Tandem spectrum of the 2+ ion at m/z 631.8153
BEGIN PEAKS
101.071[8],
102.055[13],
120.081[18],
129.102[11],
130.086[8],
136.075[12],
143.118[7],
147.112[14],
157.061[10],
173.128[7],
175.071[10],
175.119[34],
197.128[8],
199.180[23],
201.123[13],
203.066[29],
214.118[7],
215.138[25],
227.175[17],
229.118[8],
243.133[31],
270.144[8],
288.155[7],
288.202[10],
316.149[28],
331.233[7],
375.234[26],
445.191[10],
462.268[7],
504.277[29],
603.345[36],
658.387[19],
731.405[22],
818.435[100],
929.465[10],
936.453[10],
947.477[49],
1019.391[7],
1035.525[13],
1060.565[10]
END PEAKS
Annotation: 175.12 [y1+] | 288.20 [y2+] | 375.23 [y3+] | 504.28 [y4+] | 603.35 [y5+] | 731.41 [y6+] | 818.44 [y7+] | 947.48 [y8+] | 1060.57 [y9+] | 203.07 [b2+] | 316.15 [b3+] | 445.19 [b4+] | 929.47 [y8-H2O+] | 175.07 [a2+] | 288.16 [a3+] | 173.13 [internal SL-CO] | 201.12 [internal SL] | 215.14 [internal LE-CO] | 229.12 [internal DL] | 243.13 [internal LE] | 101.07 [imm Q] | 102.06 [imm E]
Possible identities:
1. SDLESQVESLR [0.99]
Molecular formula: C51H87N15O22; Calculated monoisotopic mass: 1261.6150 Da; Mass error: +0.8 ppm; Explained intensity: 71%; Protein: Keratin, type I cuticular Ha4 (KRT34, O76011); Taxon: Homo sapiens; Stretches of unproven order: S1-D2

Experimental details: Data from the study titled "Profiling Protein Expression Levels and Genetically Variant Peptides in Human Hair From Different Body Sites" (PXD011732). Biological source: Homo sapiens. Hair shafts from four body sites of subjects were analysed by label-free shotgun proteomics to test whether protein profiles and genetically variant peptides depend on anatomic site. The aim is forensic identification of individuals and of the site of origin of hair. Proteins were proteolysed with trypsin. The fragmentation method was HCD, and the measurements were made on Q Exactive.